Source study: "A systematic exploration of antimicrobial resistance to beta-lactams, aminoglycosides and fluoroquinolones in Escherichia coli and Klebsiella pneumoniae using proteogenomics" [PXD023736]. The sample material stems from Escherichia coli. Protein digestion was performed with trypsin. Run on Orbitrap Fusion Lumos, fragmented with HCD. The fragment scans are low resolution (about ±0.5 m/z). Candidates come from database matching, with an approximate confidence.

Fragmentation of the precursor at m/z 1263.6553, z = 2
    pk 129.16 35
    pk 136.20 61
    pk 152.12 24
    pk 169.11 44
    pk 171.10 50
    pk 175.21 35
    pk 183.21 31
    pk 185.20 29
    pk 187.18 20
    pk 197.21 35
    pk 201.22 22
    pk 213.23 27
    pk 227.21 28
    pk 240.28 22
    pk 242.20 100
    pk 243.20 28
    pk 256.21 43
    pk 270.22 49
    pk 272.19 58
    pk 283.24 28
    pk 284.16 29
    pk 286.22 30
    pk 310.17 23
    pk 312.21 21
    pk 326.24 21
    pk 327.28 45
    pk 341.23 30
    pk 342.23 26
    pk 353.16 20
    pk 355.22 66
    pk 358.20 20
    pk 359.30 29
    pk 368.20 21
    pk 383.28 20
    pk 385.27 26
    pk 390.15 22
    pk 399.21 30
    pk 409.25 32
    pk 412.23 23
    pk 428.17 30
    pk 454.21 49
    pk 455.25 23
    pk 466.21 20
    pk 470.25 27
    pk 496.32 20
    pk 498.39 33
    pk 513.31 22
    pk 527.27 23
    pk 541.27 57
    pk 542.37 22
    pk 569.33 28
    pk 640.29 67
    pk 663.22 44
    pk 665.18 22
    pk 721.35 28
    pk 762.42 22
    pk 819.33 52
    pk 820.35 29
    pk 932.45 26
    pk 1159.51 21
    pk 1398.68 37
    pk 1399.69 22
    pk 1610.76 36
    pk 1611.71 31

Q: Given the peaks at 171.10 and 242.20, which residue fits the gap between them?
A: It works out to 71.10, which fits alanine (A) (residue mass 71.04).

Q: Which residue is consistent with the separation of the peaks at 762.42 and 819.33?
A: Difference 56.91, in line with glycine (G) (residue mass 57.02).

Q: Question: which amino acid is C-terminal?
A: Arginine, i.e. R.

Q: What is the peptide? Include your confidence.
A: VAALVGEVLPDGM[Oxidation]VNIIGVGSC[Carbamidomethyl]PSR (prob. 0.99)

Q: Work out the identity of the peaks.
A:
b2: 171.10
y1: 175.21
b3: 242.20
y3-H2O: 341.23
b4: 355.22
y3: 359.30
b5: 454.21
b7: 640.29
y6: 663.22
b8-H2O: 721.35
y7: 762.42
y8: 819.33
y8 iso1: 820.35
y9: 932.45
y11: 1159.51

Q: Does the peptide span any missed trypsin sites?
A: Missed sites: 0.

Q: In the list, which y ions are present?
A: y1, y3, y6, y7, y8, y9 and y11.

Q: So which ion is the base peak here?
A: At m/z 242.20 the ion is b3, which denotes the first 3 residues (VAA), charge 1+.

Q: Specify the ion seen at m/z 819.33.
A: Ion y8 is the peak at m/z 819.33: the last 8 residues (GVGSCPSR), charge 1+.